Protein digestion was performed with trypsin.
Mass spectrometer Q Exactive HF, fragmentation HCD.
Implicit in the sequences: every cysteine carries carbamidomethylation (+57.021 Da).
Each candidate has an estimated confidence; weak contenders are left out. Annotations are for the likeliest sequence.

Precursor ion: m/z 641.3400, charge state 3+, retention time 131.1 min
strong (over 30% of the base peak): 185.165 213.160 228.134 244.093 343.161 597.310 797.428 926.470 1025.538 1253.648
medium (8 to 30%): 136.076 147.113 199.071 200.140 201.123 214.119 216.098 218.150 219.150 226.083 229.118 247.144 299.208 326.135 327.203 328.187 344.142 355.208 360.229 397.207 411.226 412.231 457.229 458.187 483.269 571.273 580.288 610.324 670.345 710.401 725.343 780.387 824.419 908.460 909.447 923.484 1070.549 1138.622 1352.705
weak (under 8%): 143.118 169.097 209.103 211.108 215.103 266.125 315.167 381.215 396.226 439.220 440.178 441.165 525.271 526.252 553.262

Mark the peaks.
147.113 → y1 +K
218.150 → y2 +A
355.208 → y3 +H
412.231 → y4 +G
483.269 → y5 +A
597.310 → y6 +N
710.401 → y7 +L
797.428 → y8 +S
926.470 → y9 +E
1025.538 → y10 +V
1138.622 → y11 +L
1253.648 → y12 +D
228.134 → b3 +GGI
327.203 → b4 +V
201.123 → y2-17
580.288 → y6-17
908.460 → y9-18
909.447 → y9-17
553.262 → b6-17
200.140 → a3
299.208 → a4
209.103 → internal HA
211.108 → internal EV-18
214.119 → internal VN
215.103 → internal VD
216.098 → internal NE-28
226.083 → internal NE-18
229.118 → internal EV
244.093 → internal NE
266.125 → internal AGH
315.167 → internal SLN
328.187 → internal VDL
343.161 → internal VNE
457.229 → internal EVDL
458.187 → internal NEVD

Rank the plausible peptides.
GGIVNEVDLVESLNAGHAK
Estimated probability: 99%
Next best: n/a
Probably mixed in: IVFVVDSAAFSK (2+), giving b2 213.160, b3 360.229, y3 381.215, y6 610.324, y7 725.343, y8 824.419, y9 923.484, y10 1070.549